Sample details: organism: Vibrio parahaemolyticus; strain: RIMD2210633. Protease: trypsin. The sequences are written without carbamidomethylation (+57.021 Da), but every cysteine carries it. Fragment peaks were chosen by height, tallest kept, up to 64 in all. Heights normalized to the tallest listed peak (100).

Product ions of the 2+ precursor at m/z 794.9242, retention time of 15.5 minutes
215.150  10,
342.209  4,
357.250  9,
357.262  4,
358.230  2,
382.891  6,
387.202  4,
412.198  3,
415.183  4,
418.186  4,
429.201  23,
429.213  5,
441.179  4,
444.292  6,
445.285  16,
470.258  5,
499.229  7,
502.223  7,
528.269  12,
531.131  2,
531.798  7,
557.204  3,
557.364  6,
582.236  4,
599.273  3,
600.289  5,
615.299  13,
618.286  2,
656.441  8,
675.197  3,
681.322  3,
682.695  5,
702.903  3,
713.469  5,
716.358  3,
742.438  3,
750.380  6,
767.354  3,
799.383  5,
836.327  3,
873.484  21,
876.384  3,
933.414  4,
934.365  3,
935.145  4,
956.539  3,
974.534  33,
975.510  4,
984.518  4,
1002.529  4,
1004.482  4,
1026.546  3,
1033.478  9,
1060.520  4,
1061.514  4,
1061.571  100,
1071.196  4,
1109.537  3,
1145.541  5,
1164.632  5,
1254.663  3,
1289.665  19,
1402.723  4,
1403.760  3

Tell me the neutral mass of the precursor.
1587.834 Da, calculated as (m/z − 1.00728) × 2.

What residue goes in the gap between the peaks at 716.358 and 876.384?
It works out to 160.026, which fits cysteine (C) with carbamidomethylation (residue mass 160.031).

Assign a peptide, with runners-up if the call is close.
ADIEVSTCGVISPLK [99%]

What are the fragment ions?
357.250 is y3; 429.201 is b4; 528.269 is b5; 557.364 is y5; 615.299 is b6; 656.441 is y6; 713.469 is y7; 716.358 is b7; 750.380 is y14-H2O(2+); 873.484 is y8; 876.384 is b8; 933.414 is b9; 956.539 is y9-H2O; 974.534 is y9; 1061.571 is y10; 1145.541 is b11; 1289.665 is y12

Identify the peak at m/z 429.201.
The signal at m/z 429.201 is annotated b4: the first 4 residues (ADIE), charge 1+.

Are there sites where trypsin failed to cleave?
No site was missed.